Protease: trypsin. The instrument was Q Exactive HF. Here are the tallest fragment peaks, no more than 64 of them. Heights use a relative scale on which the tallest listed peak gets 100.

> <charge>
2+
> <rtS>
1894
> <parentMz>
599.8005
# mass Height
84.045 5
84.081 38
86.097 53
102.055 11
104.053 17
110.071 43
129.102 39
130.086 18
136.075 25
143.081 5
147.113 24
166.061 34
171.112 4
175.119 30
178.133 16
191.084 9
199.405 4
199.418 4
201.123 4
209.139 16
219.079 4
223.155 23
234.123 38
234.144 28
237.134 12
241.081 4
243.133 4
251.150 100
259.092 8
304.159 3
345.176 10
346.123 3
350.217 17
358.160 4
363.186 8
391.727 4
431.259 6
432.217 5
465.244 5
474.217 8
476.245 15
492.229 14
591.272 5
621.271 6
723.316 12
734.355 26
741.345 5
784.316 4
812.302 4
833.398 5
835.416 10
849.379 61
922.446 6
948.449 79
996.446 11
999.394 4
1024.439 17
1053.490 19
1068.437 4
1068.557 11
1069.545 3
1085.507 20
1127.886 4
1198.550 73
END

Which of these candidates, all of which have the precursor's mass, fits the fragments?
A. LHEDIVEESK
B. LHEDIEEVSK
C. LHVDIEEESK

Pick C, LHVDIEEESK. The b and y ion matches total 7 for A, 5 for B and 12 for C.

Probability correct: 0.99
Explained peaks: 84.05 (imm(E-H2O)); 84.08 (imm(K-NH3)); 86.10 (imm(L/I)); 102.06 (imm(E)); 110.07 (imm(H)); 129.10 (y1-H2O); 130.09 (y1-NH3); 147.11 (y1); 209.14 (int HV-CO); 223.16 (a2); 234.14 (y2); 237.13 (int HV); 241.08 (int EE-H2O); 243.13 (int IE); 251.15 (b2); 259.09 (int EE); 345.18 (y3-H2O); 346.12 (int EES); 350.22 (b3); 358.16 (int DIE); 363.19 (y3); 465.24 (b4); 474.22 (y4-H2O); 492.23 (y4); 621.27 (y5); 734.36 (y6); 849.38 (y7); 948.45 (y8); 1085.51 (y9)